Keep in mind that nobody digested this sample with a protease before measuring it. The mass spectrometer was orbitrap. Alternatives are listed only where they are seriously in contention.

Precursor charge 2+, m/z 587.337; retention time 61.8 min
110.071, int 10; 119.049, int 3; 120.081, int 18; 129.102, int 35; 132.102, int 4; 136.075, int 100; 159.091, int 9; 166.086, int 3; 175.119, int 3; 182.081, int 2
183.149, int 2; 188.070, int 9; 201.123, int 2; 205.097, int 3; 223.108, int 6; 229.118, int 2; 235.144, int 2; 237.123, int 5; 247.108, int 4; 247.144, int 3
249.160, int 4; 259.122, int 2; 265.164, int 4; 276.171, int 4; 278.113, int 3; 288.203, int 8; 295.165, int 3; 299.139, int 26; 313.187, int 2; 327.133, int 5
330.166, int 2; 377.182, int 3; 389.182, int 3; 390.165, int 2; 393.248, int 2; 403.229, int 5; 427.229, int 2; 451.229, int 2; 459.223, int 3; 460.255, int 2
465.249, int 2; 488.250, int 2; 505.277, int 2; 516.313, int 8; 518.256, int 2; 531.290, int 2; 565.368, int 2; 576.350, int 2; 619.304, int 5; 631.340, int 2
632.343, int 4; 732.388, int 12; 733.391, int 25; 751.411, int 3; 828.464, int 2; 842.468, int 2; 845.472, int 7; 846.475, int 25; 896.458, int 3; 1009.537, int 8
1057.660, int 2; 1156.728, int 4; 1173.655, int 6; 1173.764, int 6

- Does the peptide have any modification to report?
  None.

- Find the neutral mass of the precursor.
  It is 1172.659 Da, since (m/z − 1.00728) × 2 gives that value.

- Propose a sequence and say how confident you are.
  KYNVVFKYL (high, 98%)

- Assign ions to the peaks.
  imm Y at 136.08, b6-H2O at 733.39, imm F at 120.08, y1 at 132.10, b3-NH3 at 389.18, internal-YNV at 377.18, y2 at 295.17, b6 at 751.41, internal-NVV at 313.19, internal-NVVF at 460.26, b4-NH3 at 488.25, b4 at 505.28
Further peaks fit a co-eluting peptide: YYLTDIDRI (2+, m/z 586.30): y2 at 288.20, b2 at 327.13, y3 at 403.23, y4 at 516.31, y5 at 631.34, y6 at 732.39, y7 at 845.47